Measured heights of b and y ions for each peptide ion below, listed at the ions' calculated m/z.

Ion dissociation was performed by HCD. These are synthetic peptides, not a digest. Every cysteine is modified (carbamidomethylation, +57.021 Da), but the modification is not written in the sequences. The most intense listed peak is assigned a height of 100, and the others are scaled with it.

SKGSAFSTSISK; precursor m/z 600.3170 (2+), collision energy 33
147.113  10.7 y1
216.134  38.6 b2
234.145  31.4 y2
273.156  5.2 b3
347.229  7.0 y3
360.188  3.0 b4
431.225  4.2 b5
434.261  12.6 y4
483.748  0.9 b10++
535.309  10.3 y5
556.801  15.5 y11++
578.293  5.1 b6
622.341  20.5 y6
665.325  1.6 b7
766.373  2.7 b8
769.409  21.8 y7
840.446  15.8 y8
853.405  5.3 b9
927.478  16.7 y9
966.489  13.6 b10
984.500  100.0 y10
1053.521  1.9 b11

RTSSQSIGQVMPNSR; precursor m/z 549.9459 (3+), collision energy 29
175.119  21.8 y1
237.127  10.9 y4++
302.647  10.8 y5++
324.159  4.6 b6++
376.194  3.9 y3
380.701  10.4 b7++
473.241  100.0 b9++
473.247  100.0 y4
501.263  10.5 y9++
522.775  13.7 b10++
560.279  17.8 b5
604.287  72.6 y5
647.311  55.7 b6
703.356  46.3 y6
760.395  38.5 b7
817.416  16.3 b8
831.414  14.1 y7
888.436  51.8 y8
945.475  36.6 b9
1001.520  5.7 y9
1044.543  13.9 b10

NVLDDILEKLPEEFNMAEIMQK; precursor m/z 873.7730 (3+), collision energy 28
147.113  20.3 y1
214.119  100.0 b2
275.171  15.8 y2
327.203  29.7 b3
406.212  30.8 y3
442.230  8.7 b4
519.296  26.0 y4
557.257  15.8 b5
648.339  20.5 y5
670.341  11.3 b6
719.376  43.2 y6
733.836  42.1 y12++
783.425  9.8 b7
790.378  5.7 y13++
850.416  24.0 y7
854.426  22.0 y14++
918.947  19.7 y15++
950.972  5.3 b16++
964.459  34.6 y8
975.489  28.7 y16++
1032.031  10.2 y17++
1089.545  17.1 y18++
1107.554  9.4 b19++
1147.058  45.0 y19++
1153.646  42.6 b10
1203.600  84.9 y20++
1240.570  17.4 y10
1466.665  94.3 y12
1579.750  11.7 y13

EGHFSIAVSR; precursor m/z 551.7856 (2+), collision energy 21
175.119  2.8 y1
187.071  4.2 b2
262.151  7.8 y2
324.130  33.1 b3
361.219  4.6 y3
432.257  17.1 y4
458.754  100.0 y8++
471.199  17.6 b4
487.264  16.7 y9++
545.341  12.0 y5
558.231  5.1 b5
632.373  39.3 y6
671.315  5.0 b6
742.352  3.4 b7
779.441  36.3 y7
841.420  3.4 b8
916.500  1.1 y8

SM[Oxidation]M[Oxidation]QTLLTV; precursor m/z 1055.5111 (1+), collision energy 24
510.169  19.9 b4
611.216  27.1 b5
724.300  62.6 b6
837.384  100.0 b7
938.432  58.2 b8

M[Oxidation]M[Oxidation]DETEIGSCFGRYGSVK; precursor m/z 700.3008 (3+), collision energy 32
147.113  100.0 y1
246.181  27.9 y2
277.153  6.6 y5++
295.078  24.6 b2
390.235  5.7 y4
410.105  7.1 b3
537.263  11.3 y9++
539.148  13.2 b4
553.298  15.3 y5
580.779  19.6 y10++
609.290  89.1 y11++
665.832  65.3 y12++
730.354  55.5 y13++
766.421  22.0 y7
769.238  11.5 b6
780.877  61.4 y14++
845.399  63.2 y15++
902.912  81.0 y16++
913.489  22.8 y8
1073.520  16.9 y9
1217.573  52.7 y11
1330.657  6.8 y12

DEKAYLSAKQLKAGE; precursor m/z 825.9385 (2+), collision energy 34
148.060  9.0 y1
205.082  6.5 y2
245.077  14.9 b2
276.119  5.1 y3
373.172  23.9 b3
404.214  48.8 y4
444.209  100.0 b4
517.298  18.6 y5
567.793  3.1 b10++
607.272  27.9 b5
639.856  6.8 y12++
645.357  14.9 y6
688.383  9.4 b12++
703.904  17.4 y13++
720.356  21.1 b6
723.901  13.6 b13++
752.412  6.3 b14++
768.425  8.1 y14++
773.452  20.1 y7
807.388  6.6 b7
844.489  14.9 y8
878.425  7.0 b8
931.521  41.1 y9
1006.520  7.0 b9
1044.605  30.6 y10
1134.579  7.9 b10
1207.668  27.9 y11
1247.663  7.3 b11
1278.705  16.2 y12

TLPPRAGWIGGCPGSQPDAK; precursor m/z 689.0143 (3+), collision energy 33
147.113  17.0 y1
215.139  38.3 b2
218.150  39.6 y2
333.177  9.0 y3
400.201  38.0 y8++
430.230  68.4 y4
480.216  4.2 y9++
645.320  9.9 y6
702.342  22.1 y7
799.394  100.0 y8
828.899  3.1 y16++
877.426  16.2 y17++
879.484  5.1 b8
925.952  92.0 y18++
959.425  4.8 y9
1016.447  4.5 y10
1073.468  18.3 y11

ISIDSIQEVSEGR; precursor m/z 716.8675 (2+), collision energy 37
175.119  20.0 y1
201.123  67.6 b2
232.140  41.0 y2
314.207  1.6 b3
361.183  10.3 y3
402.696  0.6 y7++
429.234  7.5 b4
448.215  45.7 y4
459.238  0.9 y8++
516.266  5.4 b5
547.283  47.4 y5
676.326  50.1 y6
804.385  100.0 y7
886.452  0.6 b8
917.469  33.9 y8
1004.501  71.7 y9
1119.528  90.9 y10
1232.612  19.7 y11
1319.644  26.7 y12